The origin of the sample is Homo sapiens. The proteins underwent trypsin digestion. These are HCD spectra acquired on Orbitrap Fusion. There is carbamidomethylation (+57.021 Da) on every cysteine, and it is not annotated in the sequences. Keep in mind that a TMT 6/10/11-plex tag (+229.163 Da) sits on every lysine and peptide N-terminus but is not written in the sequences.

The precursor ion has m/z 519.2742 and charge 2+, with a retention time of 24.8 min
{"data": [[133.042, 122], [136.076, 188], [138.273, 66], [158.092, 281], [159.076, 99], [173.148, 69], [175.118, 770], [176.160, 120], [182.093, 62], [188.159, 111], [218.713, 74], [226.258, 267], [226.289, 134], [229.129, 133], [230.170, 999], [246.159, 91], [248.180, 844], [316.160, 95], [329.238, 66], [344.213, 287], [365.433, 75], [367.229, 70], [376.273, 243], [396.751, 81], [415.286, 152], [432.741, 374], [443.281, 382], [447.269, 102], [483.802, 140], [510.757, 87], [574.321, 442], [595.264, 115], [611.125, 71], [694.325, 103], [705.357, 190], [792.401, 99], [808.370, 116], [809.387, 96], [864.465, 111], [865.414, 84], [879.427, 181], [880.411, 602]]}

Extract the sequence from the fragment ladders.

Neutral mass 1036.534 Da (precursor m/z 519.2742, 2+).

y ions in order from the C-terminus, measured from water plus a proton (19.018):
y1 175.118: +156.100 = R
y2 246.159: +71.041 = A
y? 595.264: +349.105 = an unresolved gap
y? 694.325: +99.061 = V
Spacing between the final y ion and MH+: 343.22 = N with the terminal +229.16

The b ladder begins at 1.007 (a proton) and is read from the N-terminus:
b1 344.213: +343.206 = N with the terminal +229.16
b2 443.281: +99.068 = V
b3 574.321: +131.040 = M
b4 705.357: +131.036 = M
b5 792.401: +87.044 = S
What remains between the final b ion and the whole peptide (MH+, less water)? 227.13 = a gap that may be A + R, or L/I + N, or Q + V (this step gives no order)

The assignment is NVMMSAR, and calculation gives its mass as 1036.536 Da.

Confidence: 99%
Fragment ions: 158.092 -> y1-NH3; 175.118 -> y1; 229.129 -> y2-NH3; 230.170 -> tag ion; 246.159 -> y2; 316.160 -> y3-NH3; 344.213 -> b1; 415.286 -> a2; 443.281 -> b2; 510.757 -> precursor-NH3 2+; 574.321 -> b3; 595.264 -> y5; 694.325 -> y6; 705.357 -> b4; 792.401 -> b5